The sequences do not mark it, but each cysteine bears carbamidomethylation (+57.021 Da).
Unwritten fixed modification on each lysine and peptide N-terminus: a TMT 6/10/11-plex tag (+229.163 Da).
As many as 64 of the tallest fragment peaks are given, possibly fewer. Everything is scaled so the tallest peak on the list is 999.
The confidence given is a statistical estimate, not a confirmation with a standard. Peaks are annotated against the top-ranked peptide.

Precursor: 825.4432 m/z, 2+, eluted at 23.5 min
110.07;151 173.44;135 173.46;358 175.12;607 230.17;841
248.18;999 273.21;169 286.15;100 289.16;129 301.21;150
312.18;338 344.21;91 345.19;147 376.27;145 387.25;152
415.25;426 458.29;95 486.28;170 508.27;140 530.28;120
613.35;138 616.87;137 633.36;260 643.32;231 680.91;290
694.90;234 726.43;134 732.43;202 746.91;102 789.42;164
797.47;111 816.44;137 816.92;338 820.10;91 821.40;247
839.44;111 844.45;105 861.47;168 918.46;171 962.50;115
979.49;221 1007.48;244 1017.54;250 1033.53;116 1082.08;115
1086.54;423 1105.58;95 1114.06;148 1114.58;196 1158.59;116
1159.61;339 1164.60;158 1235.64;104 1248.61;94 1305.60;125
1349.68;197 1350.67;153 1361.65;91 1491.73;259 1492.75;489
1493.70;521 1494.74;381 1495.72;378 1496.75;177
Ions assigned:
intact tag	230.17
y1	175.12
b2	415.25
precursor-NH3++	816.92
b4	633.36
y10	1017.54
b5	732.43
y13	1349.68
y9	918.46
b3	486.28
a1	273.21
b6	861.47
y8	789.42
y11	1164.60
a2	387.25
b1	301.21
precursor-H2O++	816.44
b8	1033.53
b7	962.50
b6-NH3	844.45
y12	1235.64
y2-NH3	286.15
a3	458.29
Hits:
1. ANAFVETAAGSVQR (99%)
Calculated monoisotopic mass: 1648.8736 Da
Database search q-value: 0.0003
Protein match: Nuclear pore complex protein NUP214 (NUP214, F4I1T7)
Position in protein: 1175-1188
Protein's organism: Arabidopsis thaliana
Stretches of unproven order: A9-Q13

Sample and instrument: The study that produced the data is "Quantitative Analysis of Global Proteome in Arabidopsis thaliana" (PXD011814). The material is from Arabidopsis thaliana. Quantitative proteomics of Arabidopsis thaliana seedlings comparing the gr1 mutant with wild type. Samples were TMT 6-plex labelled, pooled and fractionated by high pH reverse-phase HPLC, so each run is one fraction of the mixed sample. Sample details: material: seedling. Protease: trypsin. These are HCD spectra acquired on Q Exactive.